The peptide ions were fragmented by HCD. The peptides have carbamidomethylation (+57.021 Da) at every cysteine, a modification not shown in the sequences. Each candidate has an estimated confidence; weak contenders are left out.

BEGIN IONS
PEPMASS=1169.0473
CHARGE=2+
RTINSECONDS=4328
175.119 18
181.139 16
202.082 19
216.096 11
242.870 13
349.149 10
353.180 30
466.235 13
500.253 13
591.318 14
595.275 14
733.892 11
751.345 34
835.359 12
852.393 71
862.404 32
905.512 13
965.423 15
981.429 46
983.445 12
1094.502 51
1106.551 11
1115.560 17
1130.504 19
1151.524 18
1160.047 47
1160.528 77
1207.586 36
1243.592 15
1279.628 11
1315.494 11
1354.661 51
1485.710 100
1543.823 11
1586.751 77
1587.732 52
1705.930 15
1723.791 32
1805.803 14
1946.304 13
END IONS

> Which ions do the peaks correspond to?
m/z 175.119: y1
m/z 466.235: y3
m/z 595.275: y4
m/z 981.429: y7
m/z 1094.502: y8
m/z 1207.586: y9
m/z 1354.661: y10
m/z 1586.751: y12
m/z 1723.791: y13
m/z 862.404: y13++
m/z 353.180: b3
m/z 500.253: b4
m/z 751.345: b6
m/z 852.393: b7
m/z 983.445: b8
m/z 1130.504: b9
m/z 1243.592: b10
m/z 1485.710: b12
m/z 835.359: b7-NH3
m/z 965.423: b8-H2O
m/z 1160.047: precursor-H2O++
m/z 1160.528: precursor-NH3++

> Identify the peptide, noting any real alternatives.
[-17.0265]-QQLFNHTMFILEQEEYQR
Confidence: 99%
Could also be: nothing close

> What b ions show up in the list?
b3, b4, b6, b7, b8, b9, b10 and b12.